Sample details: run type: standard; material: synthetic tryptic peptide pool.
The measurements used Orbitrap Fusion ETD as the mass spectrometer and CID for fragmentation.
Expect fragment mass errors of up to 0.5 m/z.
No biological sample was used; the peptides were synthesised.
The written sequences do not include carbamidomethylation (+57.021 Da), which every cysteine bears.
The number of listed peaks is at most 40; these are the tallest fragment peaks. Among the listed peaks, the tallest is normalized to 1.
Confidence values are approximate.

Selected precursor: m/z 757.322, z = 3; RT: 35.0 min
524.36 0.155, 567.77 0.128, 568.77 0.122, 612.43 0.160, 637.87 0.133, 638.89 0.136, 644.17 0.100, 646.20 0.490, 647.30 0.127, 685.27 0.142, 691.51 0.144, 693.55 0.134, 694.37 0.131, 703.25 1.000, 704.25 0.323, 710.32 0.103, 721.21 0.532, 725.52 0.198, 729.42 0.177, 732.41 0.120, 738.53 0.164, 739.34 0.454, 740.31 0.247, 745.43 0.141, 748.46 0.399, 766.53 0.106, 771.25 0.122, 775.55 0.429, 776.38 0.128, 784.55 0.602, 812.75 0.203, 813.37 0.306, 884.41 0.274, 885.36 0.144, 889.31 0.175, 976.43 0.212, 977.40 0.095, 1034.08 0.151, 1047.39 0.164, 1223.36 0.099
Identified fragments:
646.20,y6
703.25,y7 +G
889.31,y8 +W
1223.36,y11 +SCS
612.43,y11^2
771.25,b6
884.41,b7 +I
1047.39,b8 +Y
524.36,b8^2
567.77,b9^2 +S
691.51,b11^2 +CS
784.55,b12^2 +W
812.75,b13^2 +G
1034.08,b17^2
638.89,b10-H2O^2
976.43,y9 or b16^2
647.30,y6 isotope
704.25,y7 isotope
885.36,b7 isotope
Assignment: HYQINDIYSCSWGPDDDGK [high]
Modifications: only the fixed ones | Chemical formula: C98H136N26O35S | Intensity explained: 52% | Bonds covered: 8 of 18